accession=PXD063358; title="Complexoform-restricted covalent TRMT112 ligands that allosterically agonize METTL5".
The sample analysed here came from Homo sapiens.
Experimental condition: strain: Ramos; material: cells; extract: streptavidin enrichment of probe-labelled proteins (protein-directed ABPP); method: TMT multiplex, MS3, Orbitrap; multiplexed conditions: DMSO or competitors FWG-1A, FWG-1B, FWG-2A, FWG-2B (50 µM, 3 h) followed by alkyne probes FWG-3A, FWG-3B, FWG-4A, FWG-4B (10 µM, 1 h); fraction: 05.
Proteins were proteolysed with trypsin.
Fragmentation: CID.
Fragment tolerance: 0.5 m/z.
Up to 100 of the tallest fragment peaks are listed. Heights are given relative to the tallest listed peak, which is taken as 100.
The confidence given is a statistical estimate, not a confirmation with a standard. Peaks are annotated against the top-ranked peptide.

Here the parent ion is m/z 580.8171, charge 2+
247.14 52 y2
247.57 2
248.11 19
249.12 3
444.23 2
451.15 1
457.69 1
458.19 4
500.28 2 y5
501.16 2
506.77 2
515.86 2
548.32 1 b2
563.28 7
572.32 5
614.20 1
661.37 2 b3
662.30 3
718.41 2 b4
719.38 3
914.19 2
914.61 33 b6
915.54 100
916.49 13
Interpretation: (tmtpro)-QDLGPVPM
Conf.: near certain
Other possibilities: none found
Modified residues: a TMTpro tag on the N-terminus; Elemental formula: C45[13C]7H86N10[15N]2O15S; Error: -3.0 ppm; Matched intensity: 35%; Bond coverage: 4 of 7; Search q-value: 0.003; Source protein: HLA class II histocompatibility antigen gamma chain (CD74, P04233); Order taken from the database: Q1-D2, P5-V6, P7-M8